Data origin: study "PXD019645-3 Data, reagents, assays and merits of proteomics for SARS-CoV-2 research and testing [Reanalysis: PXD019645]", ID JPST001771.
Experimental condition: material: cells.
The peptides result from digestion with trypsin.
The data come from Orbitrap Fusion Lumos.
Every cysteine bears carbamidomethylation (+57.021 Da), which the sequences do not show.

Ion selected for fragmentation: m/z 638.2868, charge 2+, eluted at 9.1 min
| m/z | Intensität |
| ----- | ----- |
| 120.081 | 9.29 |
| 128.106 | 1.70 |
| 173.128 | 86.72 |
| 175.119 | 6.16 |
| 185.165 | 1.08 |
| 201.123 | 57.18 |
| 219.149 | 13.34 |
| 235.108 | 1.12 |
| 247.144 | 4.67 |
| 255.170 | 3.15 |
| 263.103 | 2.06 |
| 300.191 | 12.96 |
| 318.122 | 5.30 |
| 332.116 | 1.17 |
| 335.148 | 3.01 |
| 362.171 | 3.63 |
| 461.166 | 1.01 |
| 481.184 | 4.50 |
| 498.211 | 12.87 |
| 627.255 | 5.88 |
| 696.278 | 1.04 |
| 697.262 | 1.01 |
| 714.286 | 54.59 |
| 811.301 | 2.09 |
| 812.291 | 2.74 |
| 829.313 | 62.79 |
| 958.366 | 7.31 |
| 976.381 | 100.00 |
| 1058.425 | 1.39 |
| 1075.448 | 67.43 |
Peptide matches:
* SIVFDSEYCR | 0.99
Monoisotopic mass: 1274.5601 Da
Share of listed intensity explained: 98%
Backbone bonds with an ion: 8 of 9
Neutral mass: 1274.559 Da
Residues whose order the peaks leave open: S1-I2
Annotation: 120.081 immonium F, 173.128 a2, 175.119 y1, 201.123 b2, 219.149 int VF-CO, 235.108 int FD-CO, 247.144 int VF, 263.103 int FD, 300.191 b3, 318.122 y2-NH3, 335.148 y2, 362.171 int VFD, 481.184 y3-NH3, 498.211 y3, 627.255 y4, 696.278 y5-H2O, 697.262 y5-NH3, 714.286 y5, 811.301 y6-H2O, 812.291 y6-NH3, 829.313 y6, 958.366 y7-H2O, 976.381 y7, 1058.425 y8-NH3, 1075.448 y8